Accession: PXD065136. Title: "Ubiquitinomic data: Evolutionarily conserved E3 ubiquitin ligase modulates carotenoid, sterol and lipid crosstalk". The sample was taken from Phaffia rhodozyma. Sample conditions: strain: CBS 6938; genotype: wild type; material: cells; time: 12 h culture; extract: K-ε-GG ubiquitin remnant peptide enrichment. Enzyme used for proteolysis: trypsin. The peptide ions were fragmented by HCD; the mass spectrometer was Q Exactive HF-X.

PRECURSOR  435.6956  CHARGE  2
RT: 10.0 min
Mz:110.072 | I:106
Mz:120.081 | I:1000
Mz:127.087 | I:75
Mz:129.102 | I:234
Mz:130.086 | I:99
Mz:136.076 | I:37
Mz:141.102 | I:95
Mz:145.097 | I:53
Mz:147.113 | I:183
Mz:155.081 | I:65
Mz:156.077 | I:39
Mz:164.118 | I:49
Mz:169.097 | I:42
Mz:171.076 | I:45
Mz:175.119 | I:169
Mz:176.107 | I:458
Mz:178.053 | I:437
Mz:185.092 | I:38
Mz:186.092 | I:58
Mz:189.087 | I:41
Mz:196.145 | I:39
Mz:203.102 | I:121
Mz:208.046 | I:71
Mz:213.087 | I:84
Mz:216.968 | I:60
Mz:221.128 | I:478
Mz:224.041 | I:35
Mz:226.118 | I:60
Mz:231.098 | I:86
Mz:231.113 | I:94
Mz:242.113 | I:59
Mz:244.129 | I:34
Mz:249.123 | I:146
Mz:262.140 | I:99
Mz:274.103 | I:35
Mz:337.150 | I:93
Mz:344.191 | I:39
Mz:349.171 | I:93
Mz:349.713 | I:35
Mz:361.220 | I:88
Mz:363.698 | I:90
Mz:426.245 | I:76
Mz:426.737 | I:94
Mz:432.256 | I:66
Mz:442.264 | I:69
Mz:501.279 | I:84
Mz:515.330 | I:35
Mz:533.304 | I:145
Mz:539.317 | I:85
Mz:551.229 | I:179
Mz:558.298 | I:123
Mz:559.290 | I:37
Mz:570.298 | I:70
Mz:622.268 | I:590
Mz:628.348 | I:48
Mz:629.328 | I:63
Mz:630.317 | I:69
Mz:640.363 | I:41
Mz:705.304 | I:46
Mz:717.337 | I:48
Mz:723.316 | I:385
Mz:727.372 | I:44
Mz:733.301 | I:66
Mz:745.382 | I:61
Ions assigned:
147.113: y1
262.140: y2
349.171: y3
551.229: y5
622.268: y6
723.316: y7
249.123: b2
129.102: y1-H2O
130.086: y1-NH3
244.129: y2-H2O
705.304: y7-H2O
231.113: b2-H2O
221.128: a2
274.103: internal ADS
120.081: immonium F
Peptide call: FTADSSDK [99%]
Mods: none | Calculated monoisotopic mass: 869.3767 Da | Source protein: Heat shock protein 90 (A0A0F7SUB3) | Taxon: Phaffia rhodozyma | Neutral mass: 869.377 Da | Residues the ladder does not order: D4-S5